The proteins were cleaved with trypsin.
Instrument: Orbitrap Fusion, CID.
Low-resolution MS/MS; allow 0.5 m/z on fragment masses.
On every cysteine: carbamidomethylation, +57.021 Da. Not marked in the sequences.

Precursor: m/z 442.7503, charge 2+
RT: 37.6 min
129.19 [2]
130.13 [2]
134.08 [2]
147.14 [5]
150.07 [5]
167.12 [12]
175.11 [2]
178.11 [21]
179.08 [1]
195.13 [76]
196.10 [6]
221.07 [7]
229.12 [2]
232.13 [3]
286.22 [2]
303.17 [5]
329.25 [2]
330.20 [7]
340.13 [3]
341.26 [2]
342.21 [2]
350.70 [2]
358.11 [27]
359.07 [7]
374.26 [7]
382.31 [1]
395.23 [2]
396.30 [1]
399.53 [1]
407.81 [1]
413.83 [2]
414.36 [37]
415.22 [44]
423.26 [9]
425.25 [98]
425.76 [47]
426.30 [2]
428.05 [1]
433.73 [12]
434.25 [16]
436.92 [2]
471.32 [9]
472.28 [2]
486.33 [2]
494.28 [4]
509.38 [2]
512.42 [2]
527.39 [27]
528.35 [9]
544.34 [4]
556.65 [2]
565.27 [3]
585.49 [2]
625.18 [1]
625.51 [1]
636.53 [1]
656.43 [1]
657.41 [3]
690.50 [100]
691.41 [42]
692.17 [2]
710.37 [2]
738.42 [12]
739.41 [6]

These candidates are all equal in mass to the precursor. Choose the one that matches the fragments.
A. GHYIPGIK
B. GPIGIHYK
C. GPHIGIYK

Option A.

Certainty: 0.99
Identified fragments:
ion	m/z
y6	690.50
b2	195.13
y6 isotope	691.41
y4	414.36
y5	527.39
b3	358.11
b2-NH3	178.11
b7	738.42
a2	167.12
precursor-H2O++	433.73
b4	471.32
y5 isotope	528.35
a3	330.20
b3 isotope	359.07
b7 isotope	739.41
y1	147.14
b3-H2O	340.13
y1-NH3	130.13
b4 isotope	472.28